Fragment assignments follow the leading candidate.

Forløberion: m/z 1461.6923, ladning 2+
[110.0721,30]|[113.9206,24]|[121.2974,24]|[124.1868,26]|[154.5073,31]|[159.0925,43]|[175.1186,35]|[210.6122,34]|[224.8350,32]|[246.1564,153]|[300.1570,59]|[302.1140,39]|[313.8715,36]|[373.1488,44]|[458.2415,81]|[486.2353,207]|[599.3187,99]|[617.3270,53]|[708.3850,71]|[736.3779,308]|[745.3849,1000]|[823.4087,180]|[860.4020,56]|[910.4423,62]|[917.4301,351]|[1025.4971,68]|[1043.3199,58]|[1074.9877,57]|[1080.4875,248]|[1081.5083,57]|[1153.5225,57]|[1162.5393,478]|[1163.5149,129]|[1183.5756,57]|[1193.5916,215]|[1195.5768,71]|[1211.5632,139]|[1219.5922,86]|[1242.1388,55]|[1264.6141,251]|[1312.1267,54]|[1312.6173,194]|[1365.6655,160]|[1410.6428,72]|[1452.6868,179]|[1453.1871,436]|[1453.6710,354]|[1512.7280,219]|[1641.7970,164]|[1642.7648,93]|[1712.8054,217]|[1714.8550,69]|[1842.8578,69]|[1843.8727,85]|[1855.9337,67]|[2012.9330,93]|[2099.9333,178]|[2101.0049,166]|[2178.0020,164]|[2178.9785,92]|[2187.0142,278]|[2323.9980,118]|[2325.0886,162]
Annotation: {"imm H": 110.07, "imm W": 159.09, "y1": 175.12, "y2": 246.16, "b3": 300.16, "internal-DW": 302.11, "internal-ADW": 373.15, "a4": 458.24, "b4": 486.24, "b5": 599.32, "y5": 617.33, "a6": 708.39, "b6": 736.38, "y7": 745.38, "b7": 823.41, "y8": 860.40, "b8": 910.44, "y9": 917.43, "y10": 1080.49, "b22++": 1153.52, "y22++": 1162.54, "y11": 1193.59, "y12": 1264.61, "y24++": 1312.13, "y13": 1365.67, "b13": 1410.64, "prec-H2O++": 1452.69, "prec-NH3++": 1453.19, "y14": 1512.73, "y15": 1641.80, "y16": 1712.81, "b17": 1842.86, "b17 iso1": 1843.87, "y19": 2012.93, "y20": 2099.93, "b20": 2178.00, "y21": 2187.01}
Hits:
#1 LADWIHSSGGWAEFTALYGDGALEEAR (99%)
Chemical formula: C132H188N34O42; Theoretical neutral mass: 2921.3620 Da; Error: +2.7 ppm; Backbone bonds with an ion: 19 of 26; Source protein: Bcl-2-like protein 2 (BCL2L2, Q92843); Residues: 134-160; Species: Homo sapiens; Precursor neutral mass: 2921.370 Da; Stretches of unproven order: L1-D3, G9-W11, G21-A22, L23-E25

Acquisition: Material from Homo sapiens was analysed. Ions fragmented via HCD.